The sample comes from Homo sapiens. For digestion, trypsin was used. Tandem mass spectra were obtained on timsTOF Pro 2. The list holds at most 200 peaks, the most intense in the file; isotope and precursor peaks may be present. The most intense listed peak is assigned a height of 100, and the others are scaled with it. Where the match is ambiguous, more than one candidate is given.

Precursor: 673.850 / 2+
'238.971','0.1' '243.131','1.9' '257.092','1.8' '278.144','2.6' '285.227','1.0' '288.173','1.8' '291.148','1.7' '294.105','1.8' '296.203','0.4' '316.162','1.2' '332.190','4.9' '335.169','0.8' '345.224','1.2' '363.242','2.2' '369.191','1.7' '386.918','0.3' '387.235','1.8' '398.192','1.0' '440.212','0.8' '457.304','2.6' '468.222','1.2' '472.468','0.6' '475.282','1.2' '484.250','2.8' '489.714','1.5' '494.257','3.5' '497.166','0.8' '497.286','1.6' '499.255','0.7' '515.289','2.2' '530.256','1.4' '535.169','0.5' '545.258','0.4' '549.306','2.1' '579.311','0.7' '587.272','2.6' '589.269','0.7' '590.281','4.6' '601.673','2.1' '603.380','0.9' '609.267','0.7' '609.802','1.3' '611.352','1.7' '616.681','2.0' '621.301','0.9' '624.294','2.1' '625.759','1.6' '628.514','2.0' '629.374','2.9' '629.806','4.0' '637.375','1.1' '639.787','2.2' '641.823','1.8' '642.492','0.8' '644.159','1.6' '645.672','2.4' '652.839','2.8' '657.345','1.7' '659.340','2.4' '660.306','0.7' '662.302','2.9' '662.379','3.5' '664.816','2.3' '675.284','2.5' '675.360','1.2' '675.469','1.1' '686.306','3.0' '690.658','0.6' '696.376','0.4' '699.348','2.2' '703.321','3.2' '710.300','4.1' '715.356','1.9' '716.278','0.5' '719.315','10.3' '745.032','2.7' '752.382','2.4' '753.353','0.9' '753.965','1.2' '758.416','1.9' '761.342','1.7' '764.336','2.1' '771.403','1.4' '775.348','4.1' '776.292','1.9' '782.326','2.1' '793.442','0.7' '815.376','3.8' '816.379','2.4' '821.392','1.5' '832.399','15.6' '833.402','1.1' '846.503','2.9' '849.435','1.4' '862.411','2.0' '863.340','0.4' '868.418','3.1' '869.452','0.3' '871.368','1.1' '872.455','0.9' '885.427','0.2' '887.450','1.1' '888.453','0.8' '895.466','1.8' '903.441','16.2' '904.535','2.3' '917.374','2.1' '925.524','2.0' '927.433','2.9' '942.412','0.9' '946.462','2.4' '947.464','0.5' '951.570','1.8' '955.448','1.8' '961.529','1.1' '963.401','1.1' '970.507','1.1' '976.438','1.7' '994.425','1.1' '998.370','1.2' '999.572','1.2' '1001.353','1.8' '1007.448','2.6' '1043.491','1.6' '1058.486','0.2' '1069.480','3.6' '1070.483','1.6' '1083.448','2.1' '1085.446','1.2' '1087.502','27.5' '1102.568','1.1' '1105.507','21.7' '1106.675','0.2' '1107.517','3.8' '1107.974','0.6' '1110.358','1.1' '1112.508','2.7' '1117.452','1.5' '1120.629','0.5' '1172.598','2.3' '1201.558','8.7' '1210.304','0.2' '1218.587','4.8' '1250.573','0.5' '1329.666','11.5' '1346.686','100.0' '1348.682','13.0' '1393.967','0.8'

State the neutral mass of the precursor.
It is 1345.685 Da, since (m/z − 1.00728) × 2 gives that value.

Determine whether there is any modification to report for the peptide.
Yes, modified as follows: oxidation on W3.

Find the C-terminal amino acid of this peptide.
Lysine (K)

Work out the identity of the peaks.
332.190 (y3 +NAK), 590.281 (y5 +EE), 719.315 (y6 +E), 832.399 (y7 +L), 903.441 (y8 +A), 1105.507 (y9 +W(+15.99)), 1218.587 (y10 +I), 609.802 (y10 2+), 515.289 (b4), 815.376 (y7-NH3), 885.427 (y8-H2O), 1087.502 (y9-H2O), 1201.558 (y10-NH3), 497.286 (b4-H2O), 611.352 (b5-NH3), 499.255 (b8-H2O 2+), 1112.508 (b9-NH3), 1346.686 (precursor), 816.379 (y7-NH3 13C), 833.402 (y7 13C)

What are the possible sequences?
KIW(+15.99)ALEEENAK, 90%

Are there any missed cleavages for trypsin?
Total missed: 1 (after K1).

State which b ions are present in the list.
b4.

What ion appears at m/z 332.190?
m/z 332.190 represents y3, namely the last 3 residues (NAK), charge 1+.

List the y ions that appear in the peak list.
y3, y5, y6, y7, y8, y9 and y10.